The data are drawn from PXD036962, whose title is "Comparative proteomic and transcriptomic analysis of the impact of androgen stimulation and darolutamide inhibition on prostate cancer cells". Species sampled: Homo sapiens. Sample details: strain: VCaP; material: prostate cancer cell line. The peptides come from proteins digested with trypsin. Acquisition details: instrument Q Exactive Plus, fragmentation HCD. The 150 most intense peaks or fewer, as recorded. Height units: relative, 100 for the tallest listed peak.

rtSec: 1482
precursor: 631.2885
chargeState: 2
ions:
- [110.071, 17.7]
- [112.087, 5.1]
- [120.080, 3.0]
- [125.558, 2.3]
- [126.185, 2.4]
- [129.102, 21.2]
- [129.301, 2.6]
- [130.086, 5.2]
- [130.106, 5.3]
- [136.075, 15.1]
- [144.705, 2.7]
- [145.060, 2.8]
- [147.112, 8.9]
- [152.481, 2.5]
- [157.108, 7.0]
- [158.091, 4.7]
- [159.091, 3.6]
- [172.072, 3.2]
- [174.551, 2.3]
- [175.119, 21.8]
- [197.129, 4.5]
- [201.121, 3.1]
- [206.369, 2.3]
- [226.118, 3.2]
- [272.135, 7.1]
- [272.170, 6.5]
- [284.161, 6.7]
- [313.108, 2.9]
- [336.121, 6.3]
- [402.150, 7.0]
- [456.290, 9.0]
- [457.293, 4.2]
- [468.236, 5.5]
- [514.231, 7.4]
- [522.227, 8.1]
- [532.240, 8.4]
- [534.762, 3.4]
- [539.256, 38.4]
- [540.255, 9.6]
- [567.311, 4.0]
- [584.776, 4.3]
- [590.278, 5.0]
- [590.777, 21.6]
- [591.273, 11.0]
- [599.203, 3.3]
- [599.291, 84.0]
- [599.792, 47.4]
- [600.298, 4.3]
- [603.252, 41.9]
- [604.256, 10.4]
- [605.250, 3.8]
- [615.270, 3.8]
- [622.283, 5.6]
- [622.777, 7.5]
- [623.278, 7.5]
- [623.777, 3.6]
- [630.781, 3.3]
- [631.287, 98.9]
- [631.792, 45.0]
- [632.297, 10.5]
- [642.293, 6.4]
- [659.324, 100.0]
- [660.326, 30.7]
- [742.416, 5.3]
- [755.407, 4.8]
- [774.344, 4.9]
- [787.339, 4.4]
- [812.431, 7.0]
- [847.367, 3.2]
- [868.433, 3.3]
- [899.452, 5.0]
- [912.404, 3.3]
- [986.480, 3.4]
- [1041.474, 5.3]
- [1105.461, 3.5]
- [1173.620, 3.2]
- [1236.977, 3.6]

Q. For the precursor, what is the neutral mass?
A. It is 1260.562 Da, since (m/z − 1.00728) × 2 gives that value.

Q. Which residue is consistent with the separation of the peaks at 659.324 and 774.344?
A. gap=115.020; residue=aspartate (D); residue mass=115.027

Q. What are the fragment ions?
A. y1 +R (175.119), y5 (659.324), y6 +D (774.344), y9 +PM[+15.9949]S (1105.461), b5 (603.252), b7 +PS (787.339), y1-18 (157.108), y1-17 (158.091), y2-17 (272.135), y5-17 (642.293), y9-64 (1041.474), b5-64 (539.256), precursor-64^2+ (599.291), precursor-18^2+ (622.283), precursor-17^2+ (622.777), precursor^2+ (631.287), R-17 immonium (112.087), W immonium (159.091), b5-64 13C (540.255), precursor-64^2+ 13C (599.792), precursor-64^2+ 13C2 (600.298), b5 13C (604.256), precursor-17^2+ 13C (623.278), precursor-17^2+ 13C2 (623.777), precursor^2+ 13C (631.792), precursor^2+ 13C2 (632.297), y5 13C (660.326)

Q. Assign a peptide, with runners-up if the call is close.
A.
  RPM[+15.9949]SDPSWNR - confident

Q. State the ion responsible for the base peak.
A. m/z: 659.324 | Ion: y5 | Description: the last 5 residues (PSWNR), charge 1+

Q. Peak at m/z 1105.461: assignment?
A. For m/z 1105.461, the assignment is y9: the last 9 residues (PMSDPSWNR), charge 1+.

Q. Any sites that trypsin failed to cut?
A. Zero.